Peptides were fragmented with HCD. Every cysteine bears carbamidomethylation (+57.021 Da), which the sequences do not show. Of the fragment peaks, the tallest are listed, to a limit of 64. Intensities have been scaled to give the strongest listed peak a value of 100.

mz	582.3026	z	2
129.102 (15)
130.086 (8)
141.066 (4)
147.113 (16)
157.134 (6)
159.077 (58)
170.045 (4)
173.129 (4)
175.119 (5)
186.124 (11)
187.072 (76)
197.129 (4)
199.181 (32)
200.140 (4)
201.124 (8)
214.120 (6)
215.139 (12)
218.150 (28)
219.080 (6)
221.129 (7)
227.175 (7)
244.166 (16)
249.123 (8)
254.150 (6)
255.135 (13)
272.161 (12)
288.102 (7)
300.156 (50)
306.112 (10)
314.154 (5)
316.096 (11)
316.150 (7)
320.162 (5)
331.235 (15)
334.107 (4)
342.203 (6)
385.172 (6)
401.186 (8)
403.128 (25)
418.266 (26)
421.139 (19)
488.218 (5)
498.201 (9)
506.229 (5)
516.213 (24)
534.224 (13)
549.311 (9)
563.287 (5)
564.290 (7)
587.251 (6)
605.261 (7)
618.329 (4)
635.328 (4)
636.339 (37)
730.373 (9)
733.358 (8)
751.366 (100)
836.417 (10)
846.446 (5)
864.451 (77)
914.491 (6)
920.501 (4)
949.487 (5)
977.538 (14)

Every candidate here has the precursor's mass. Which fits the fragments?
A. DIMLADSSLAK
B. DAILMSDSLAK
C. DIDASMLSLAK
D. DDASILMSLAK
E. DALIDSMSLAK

DALIDSMSLAK, candidate E. Counting the matched b and y ions gives 4 for A, 9 for B, 4 for C, 5 for D and 11 for E.

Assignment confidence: 99%
Annotated peaks:
ion	m/z
y1-H2O+	129.10
y1-NH3+	130.09
y1+	147.11
a2+	159.08
b2+	187.07
int. LI-CO	199.18
y2-H2O+	200.14
y2-NH3+	201.12
y2+	218.15
int. SM	219.08
int. LI	227.18
a3+	272.16
int. SMS-H2O	288.10
b3+	300.16
int. SMS	306.11
int. DSM-H2O	316.10
int. IDS	316.15
y3+	331.24
int. DSM	334.11
int. LID	342.20
y4+	418.27
int. DSMS	421.14
y5+	549.31
y6-H2O+	618.33
y6+	636.34
y7-H2O+	733.36
y7+	751.37
y8-H2O+	846.45
y8+	864.45
y9+	977.54